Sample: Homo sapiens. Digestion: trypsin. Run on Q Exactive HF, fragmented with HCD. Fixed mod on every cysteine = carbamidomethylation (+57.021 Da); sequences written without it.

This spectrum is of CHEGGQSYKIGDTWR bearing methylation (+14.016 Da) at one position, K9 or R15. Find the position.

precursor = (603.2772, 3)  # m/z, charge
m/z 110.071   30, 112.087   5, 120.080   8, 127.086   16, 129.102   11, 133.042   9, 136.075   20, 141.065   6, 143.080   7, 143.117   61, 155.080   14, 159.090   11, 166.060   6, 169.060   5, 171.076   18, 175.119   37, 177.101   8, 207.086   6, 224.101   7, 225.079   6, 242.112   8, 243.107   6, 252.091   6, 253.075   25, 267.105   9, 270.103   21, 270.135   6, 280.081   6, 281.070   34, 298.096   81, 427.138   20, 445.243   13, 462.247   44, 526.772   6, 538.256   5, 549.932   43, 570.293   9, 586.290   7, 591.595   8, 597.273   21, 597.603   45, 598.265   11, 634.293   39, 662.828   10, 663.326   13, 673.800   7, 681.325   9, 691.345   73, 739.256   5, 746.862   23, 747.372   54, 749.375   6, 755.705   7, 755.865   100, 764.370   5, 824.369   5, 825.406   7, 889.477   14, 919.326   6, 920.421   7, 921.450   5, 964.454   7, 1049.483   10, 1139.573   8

K9 is the site: CHEGGQSYK[+14.0157]IGDTWR. ion(s): y_3 at 462.247, y_5 at 634.293 and y_6 at 747.372 | fits: K9 | does not fit: R15.

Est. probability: 90%
Explained peaks:
| m/z | ion |
|---|---|
| 175.119 | y_1 |
| 462.247 | y_3 |
| 634.293 | y_5 |
| 747.372 | y_6 |
| 889.477 | y_7 |
| 445.243 | y_7^2 |
| 526.772 | y_8^2 |
| 1139.573 | y_9 |
| 570.293 | y_9^2 |
| 662.828 | y_11^2 |
| 691.345 | y_12^2 |
| 755.865 | y_13^2 |
| 549.932 | y_14^3 |
| 298.096 | b_2 |
| 427.138 | b_3 |
| 919.326 | b_8 |
| 673.800 | b_12^2 |
| 746.862 | y_13-H2O^2 |
| 280.081 | b_2-H2O |
| 739.256 | b_7-NH3 |
| 133.042 | a_1 |
| 270.103 | a_2 |
| 597.273 | precursor-H2O^3 |
| 597.603 | precursor-NH3^3 |
| 243.107 | internal GGQ |
| 267.105 | internal HE |
| 110.071 | H immonium |
| 112.087 | R-NH3 immonium |
| 136.075 | Y immonium |
| 159.090 | W immonium |
| 663.326 | y_11^2 isotope |